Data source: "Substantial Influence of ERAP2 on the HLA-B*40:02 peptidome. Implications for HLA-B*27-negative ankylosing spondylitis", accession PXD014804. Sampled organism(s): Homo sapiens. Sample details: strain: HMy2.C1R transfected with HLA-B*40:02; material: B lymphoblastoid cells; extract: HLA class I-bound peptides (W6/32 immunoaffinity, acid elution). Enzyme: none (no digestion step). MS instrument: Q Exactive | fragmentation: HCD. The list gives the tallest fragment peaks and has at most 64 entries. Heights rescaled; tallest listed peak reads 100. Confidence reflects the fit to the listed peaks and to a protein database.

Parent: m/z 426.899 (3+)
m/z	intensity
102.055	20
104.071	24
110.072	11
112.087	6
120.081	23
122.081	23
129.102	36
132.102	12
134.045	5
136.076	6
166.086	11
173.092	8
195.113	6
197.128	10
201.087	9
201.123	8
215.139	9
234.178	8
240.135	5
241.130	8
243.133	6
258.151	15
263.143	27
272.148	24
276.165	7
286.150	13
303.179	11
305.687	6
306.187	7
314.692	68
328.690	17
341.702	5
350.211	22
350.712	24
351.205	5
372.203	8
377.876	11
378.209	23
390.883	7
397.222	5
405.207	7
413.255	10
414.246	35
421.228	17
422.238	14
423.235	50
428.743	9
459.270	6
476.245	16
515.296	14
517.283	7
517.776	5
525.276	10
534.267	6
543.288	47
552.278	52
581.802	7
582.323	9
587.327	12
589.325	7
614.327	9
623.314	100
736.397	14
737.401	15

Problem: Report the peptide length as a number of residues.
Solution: Peptide length = 10 residues.

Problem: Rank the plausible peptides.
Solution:
  REKEIAETRF 99%

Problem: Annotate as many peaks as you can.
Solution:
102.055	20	E immonium
104.071	24	?
110.072	11	?
112.087	6	R-NH3 immonium
120.081	23	F immonium
122.081	23	?
129.102	36	?
132.102	12	?
134.045	5	?
136.076	6	?
166.086	11	y1
173.092	8	internal-AE-CO
195.113	6	?
197.128	10	?
201.087	9	internal-AE
201.123	8	?
215.139	9	internal-EI-CO
234.178	8	?
240.135	5	?
241.130	8	?
243.133	6	internal-EI
258.151	15	?
263.143	27	b4-H2O^2
272.148	24	b4^2
276.165	7	?
286.150	13	b2
303.179	11	?
305.687	6	?
306.187	7	?
314.692	68	?
328.690	17	b5^2
341.702	5	?
350.211	22	?
350.712	24	?
351.205	5	?
372.203	8	?
377.876	11	?
378.209	23	?
390.883	7	?
397.222	5	b3-NH3
405.207	7	?
413.255	10	?
414.246	35	b3
421.228	17	?
422.238	14	?
423.235	50	y3
428.743	9	?
459.270	6	?
476.245	16	?
515.296	14	a4
517.283	7	?
517.776	5	?
525.276	10	b4-H2O
534.267	6	y4-H2O
543.288	47	b4
552.278	52	y4
581.802	7	?
582.323	9	?
587.327	12	?
589.325	7	?
614.327	9	?
623.314	100	y5
736.397	14	y6
737.401	15	?

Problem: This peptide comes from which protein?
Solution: Nucleoprotein TPR (TPR, P12270), residues 1205 to 1214.

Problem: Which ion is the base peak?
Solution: The annotation at m/z 623.314 is y5, which stands for the last 5 residues (AETRF), charge 1+.

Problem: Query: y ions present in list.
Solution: y1, y3, y4, y5 and y6.